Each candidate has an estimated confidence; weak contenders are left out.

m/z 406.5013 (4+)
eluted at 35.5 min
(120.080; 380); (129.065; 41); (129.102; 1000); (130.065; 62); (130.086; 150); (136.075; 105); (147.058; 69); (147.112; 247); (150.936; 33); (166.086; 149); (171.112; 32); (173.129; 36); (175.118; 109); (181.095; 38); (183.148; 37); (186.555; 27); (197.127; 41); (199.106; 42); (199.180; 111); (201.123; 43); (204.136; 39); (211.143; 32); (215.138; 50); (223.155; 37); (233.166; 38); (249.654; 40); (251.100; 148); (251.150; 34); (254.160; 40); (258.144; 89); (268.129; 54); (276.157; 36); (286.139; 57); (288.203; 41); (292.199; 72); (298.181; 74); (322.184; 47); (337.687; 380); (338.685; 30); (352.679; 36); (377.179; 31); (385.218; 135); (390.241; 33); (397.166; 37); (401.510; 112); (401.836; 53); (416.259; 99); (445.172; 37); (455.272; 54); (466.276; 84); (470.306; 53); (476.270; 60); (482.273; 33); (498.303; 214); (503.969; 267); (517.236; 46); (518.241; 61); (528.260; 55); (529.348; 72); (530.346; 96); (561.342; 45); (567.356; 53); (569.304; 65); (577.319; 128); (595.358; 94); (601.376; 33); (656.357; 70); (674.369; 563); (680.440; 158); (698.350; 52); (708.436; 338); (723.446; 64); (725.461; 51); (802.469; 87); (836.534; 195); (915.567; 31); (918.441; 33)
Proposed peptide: ILDRIPLKPTSIEK (confidence 99%)
Molecular formula: C74H131N19O21; Mass error: -0.4 ppm; Share of listed intensity explained: 56%; Bonds covered: 10 of 13; Source protein: Mannose-1-phosphate guanylyltransferase catalytic subunit beta (tag-335, A3QMC8); Position in protein: 181-194; Taxon: Caenorhabditis elegans; Residues whose order the peaks leave open: D3-R4, I5-P6, S11-I12
Marked peaks:
129.102  y1-H2O+
130.086  y1-NH3+
147.112  y1+
199.180  a2+
249.654  b4++
258.144  y2-H2O+
268.129  int. PTS-H2O
276.157  y2+
286.139  int. PTS
337.687  y6++
385.218  int. LDR
466.276  y12+++
470.306  a4+
476.270  y4+
482.273  int. DRIP
498.303  b4+
503.969  y13+++
577.319  y5+
656.357  y6-H2O+
674.369  y6+
680.440  a6+
708.436  b6+
802.469  y7+

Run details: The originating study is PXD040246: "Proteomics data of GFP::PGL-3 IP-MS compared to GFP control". The sample originates from Caenorhabditis elegans. Sample conditions: material: embryos; treatment: heat stress (26 °C); extract: GFP-Trap immunoprecipitation. Peptides were produced with trypsin as the protease. Recorded with HCD fragmentation (instrument: Orbitrap Exploris 480).